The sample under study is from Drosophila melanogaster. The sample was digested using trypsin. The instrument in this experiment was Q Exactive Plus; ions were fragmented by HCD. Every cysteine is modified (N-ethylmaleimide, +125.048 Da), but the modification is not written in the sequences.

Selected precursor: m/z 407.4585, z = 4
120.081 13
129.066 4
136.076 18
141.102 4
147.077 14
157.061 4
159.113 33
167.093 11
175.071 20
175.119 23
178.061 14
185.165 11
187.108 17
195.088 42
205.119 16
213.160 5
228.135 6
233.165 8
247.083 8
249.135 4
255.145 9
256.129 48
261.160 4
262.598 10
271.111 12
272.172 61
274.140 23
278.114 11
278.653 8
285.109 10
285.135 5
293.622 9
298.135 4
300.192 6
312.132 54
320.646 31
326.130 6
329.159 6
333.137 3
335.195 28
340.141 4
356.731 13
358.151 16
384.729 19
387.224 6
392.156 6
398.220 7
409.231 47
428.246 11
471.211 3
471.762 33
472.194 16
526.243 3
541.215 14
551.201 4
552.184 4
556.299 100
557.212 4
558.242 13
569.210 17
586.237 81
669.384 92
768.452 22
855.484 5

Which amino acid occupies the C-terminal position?
That is arginine (R).

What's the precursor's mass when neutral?
Using (m/z − 1.00728) × 4, the mass is 1625.805 Da.

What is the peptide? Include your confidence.
1. GHYNNVSSVLFHPR, probability 99%

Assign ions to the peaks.
y1 = 175.12 | y2 = 272.17 | y3 = 409.23 | y3 2+ = 205.12 | y4 = 556.30 | y4 2+ = 278.65 | y5 = 669.38 | y5 2+ = 335.20 | y6 = 768.45 | y6 2+ = 384.73 | y7 = 855.48 | y7 2+ = 428.25 | y8 2+ = 471.76 | b2 = 195.09 | b3 = 358.15 | b4 = 472.19 | b5 = 586.24 | b5 2+ = 293.62 | y2-NH3 = 255.15 | b3-H2O = 340.14 | b5-NH3 = 569.21 | b5-NH3 2+ = 285.11 | b9-NH3 2+ = 471.21 | a2 = 167.09 | a5 = 558.24 | internal SS-CO = 147.08 | internal SS-H2O = 157.06 | internal VS-CO = 159.11 | internal SS = 175.07 | internal VL-CO = 185.17 | internal VS = 187.11 | internal VL = 213.16 | internal LF-CO = 233.17 | internal VSS-H2O = 256.13 | internal LF = 261.16 | internal VSS = 274.14 | internal YN = 278.11 | internal FH = 285.14 | internal SVL = 300.19 | internal SSVL = 387.22 | internal YNN = 392.16 | internal LFH = 398.22 | imm F = 120.08 | imm Y = 136.08

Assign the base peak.
m/z 556.299 corresponds to y4, i.e. the last 4 residues (FHPR), charge 1+.

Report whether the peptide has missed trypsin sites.
No, none.

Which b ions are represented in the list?
b2, b3, b4 and b5.